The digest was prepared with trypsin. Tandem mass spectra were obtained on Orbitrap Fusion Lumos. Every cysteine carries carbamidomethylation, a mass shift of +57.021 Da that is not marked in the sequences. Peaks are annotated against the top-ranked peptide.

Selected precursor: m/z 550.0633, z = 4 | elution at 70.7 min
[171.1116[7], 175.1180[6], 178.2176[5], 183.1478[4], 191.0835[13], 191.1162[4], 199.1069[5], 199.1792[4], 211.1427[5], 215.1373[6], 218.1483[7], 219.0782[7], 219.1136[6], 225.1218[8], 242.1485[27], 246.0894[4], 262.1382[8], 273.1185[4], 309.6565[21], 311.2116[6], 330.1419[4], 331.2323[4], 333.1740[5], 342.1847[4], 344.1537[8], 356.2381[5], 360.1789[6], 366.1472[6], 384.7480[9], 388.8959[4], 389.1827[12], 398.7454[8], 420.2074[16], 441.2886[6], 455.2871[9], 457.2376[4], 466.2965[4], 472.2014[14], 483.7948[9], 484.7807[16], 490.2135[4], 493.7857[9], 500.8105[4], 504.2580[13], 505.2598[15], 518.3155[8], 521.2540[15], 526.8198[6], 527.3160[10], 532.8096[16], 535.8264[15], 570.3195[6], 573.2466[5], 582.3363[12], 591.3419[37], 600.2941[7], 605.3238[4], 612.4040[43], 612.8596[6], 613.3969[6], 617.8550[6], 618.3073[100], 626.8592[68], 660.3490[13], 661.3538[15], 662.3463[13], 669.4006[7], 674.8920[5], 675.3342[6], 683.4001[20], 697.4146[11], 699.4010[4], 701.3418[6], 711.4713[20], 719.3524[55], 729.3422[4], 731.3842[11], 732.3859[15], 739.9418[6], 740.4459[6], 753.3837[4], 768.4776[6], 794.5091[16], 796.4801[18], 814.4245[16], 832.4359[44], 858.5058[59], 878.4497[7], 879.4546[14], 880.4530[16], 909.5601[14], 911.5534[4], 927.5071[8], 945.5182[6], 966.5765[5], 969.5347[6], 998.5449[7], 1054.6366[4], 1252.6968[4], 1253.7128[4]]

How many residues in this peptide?
Residues: 21.

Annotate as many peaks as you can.
262.1382,y2
333.1740,y3
420.2074,y4
521.2540,y5
618.3073,y6
309.6565,y6^2+
719.3524,y7
360.1789,y7^2+
832.4359,y8
945.5182,y9
356.2381,b3
697.4146,b6
796.4801,b7
398.7454,b7^2+
909.5601,b8
455.2871,b8^2+
966.5765,b9
483.7948,b9^2+
527.3160,b10^2+
591.3419,b11^2+
1252.6968,b12
626.8592,b12^2+
683.4001,b13^2+
739.9418,b14^2+
600.2941,y6-H2O
701.3418,y7-H2O
814.4245,y8-H2O
927.5071,y9-H2O
998.5449,y10-H2O
582.3363,b11-H2O^2+
617.8550,b12-H2O^2+
674.8920,b13-NH3^2+
171.1116,internal-LG
183.1478,internal-PL-CO
199.1069,internal-TP
211.1427,internal-PL
215.1373,internal-LT
273.1185,internal-GSQ
342.1847,internal-PLM
344.1537,internal-GSQA
472.2014,internal-PTSAD
740.4459,b14^2+ isotope

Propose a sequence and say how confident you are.
AKRPLMVLGSQALLTPTSADK
Certainty: secure
Runners-up: nothing close

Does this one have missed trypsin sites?
Uncut after K2; total 1.

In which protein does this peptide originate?
2-hydroxyacyl-CoA lyase 2 (ILVBL, A1L0T0), residues 283 to 303.